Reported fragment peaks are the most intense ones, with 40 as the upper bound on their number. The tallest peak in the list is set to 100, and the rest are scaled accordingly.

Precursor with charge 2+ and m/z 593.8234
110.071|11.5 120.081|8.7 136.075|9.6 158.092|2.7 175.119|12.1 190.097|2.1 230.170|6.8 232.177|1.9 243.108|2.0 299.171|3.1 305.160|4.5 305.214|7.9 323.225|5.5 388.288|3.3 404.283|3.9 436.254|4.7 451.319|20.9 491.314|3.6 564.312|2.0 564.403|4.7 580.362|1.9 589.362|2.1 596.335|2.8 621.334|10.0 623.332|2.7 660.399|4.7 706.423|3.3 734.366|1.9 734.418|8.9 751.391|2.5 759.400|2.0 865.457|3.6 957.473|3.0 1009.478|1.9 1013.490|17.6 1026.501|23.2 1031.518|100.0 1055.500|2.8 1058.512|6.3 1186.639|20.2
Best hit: [TMTpro]-MQGLMFR
Match confidence: 99%
Competing matches: nothing close
Mods: a TMTpro tag on the N-terminus
Elemental formula: C46[13C]7H88N12[15N]2O12S2
Error: -0.1 ppm
Share of listed intensity explained: 28%
Species: Mus musculus
Measured neutral mass: 1185.632 Da
Annotated peaks: [(175.119, "y1"), (623.332, "y5"), (751.391, "y6"), (436.254, "b1"), (564.312, "b2"), (621.334, "b3"), (734.418, "b4"), (865.457, "b5"), (158.092, "y1-NH3"), (305.160, "y2-NH3"), (734.366, "y6-NH3"), (706.423, "a4"), (1186.639, "parent"), (120.081, "Imm-F"), (305.214, "cleaved tag")]

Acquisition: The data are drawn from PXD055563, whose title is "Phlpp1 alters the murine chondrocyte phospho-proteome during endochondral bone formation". Sample origin: Mus musculus. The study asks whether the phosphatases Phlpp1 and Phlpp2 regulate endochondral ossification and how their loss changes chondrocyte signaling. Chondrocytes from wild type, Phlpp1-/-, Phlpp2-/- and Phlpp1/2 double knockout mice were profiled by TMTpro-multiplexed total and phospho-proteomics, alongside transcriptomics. Sample conditions: material: chondrocytes; extract: total protein (unenriched); fraction: 05. Peptides were generated by digestion with trypsin. The instrument in this experiment was Orbitrap Fusion Lumos.